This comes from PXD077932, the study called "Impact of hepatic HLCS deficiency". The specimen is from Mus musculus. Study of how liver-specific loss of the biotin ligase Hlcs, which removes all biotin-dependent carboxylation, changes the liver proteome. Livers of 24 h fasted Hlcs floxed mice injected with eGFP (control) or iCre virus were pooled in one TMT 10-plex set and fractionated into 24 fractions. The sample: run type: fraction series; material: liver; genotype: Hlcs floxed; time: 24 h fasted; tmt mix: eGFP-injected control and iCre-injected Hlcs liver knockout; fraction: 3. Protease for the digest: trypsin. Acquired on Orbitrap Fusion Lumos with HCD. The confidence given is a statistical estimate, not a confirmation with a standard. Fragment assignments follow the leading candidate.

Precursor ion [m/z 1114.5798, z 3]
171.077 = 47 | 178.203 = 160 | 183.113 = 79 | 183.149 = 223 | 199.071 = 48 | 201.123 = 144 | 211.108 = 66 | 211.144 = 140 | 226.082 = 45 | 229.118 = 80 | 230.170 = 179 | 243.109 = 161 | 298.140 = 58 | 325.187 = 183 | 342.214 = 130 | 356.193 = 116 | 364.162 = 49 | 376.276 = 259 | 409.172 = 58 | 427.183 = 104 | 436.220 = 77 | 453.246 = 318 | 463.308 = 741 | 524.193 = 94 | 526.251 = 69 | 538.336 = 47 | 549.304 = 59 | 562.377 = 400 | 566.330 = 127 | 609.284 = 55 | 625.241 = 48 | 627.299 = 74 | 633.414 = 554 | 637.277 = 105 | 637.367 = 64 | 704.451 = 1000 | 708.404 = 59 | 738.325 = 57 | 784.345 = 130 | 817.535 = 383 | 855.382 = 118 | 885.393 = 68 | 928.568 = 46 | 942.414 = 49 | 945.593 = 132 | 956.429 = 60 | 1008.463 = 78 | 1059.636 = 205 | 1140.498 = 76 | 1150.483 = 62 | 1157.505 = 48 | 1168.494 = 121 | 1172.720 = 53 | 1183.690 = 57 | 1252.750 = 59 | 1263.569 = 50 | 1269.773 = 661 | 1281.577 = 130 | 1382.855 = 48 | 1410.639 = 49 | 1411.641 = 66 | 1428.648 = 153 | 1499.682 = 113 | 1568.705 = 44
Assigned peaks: 183.149 int LP-CO; 201.123 a2; 211.108 b2-H2O; 211.144 int LP; 229.118 b2; 230.170 whole tag; 243.109 int NQ; 325.187 int PIN; 356.193 int INQ; 364.162 int PEH; 376.276 y1; 427.183 b4-H2O; 453.246 int PINQ; 463.308 y2; 524.193 int PEHC(cam); 526.251 b5-H2O; 562.377 y3; 566.330 int PINQI; 627.299 b6-H2O; 633.414 y4; 637.277 int PEHC(cam)I; 637.367 int PINQIA; 704.451 y5; 784.345 int PEHC(cam)IF; 817.535 y6; 928.568 y7-NH3; 945.593 y7; 1008.463 b9; 1059.636 y8; 1140.498 a10; 1150.483 b10-H2O; 1168.494 b10; 1172.720 y9; 1252.750 y10-NH3; 1263.569 b11-H2O; 1269.773 y10; 1281.577 b11; 1382.855 y11; 1410.639 b12-H2O; 1411.641 b12-H2O 13C; 1428.648 b12; 1499.682 b13; 1568.705 b14-H2O
Call: EVESVTPEHC(cam)IFASNTSALPINQIAAVSK(tmt)
Assignment confidence: high, 99%
Precursor error: -0.0 ppm | Explained intensity: 85% | Protein: Trifunctional enzyme subunit alpha, mitochondrial (Hadha, Q8BMS1) | Taxon: Mus musculus | Observed mass: 3340.718 Da | Residues whose order the peaks leave open: E1-V2, E3-H9, S14-A18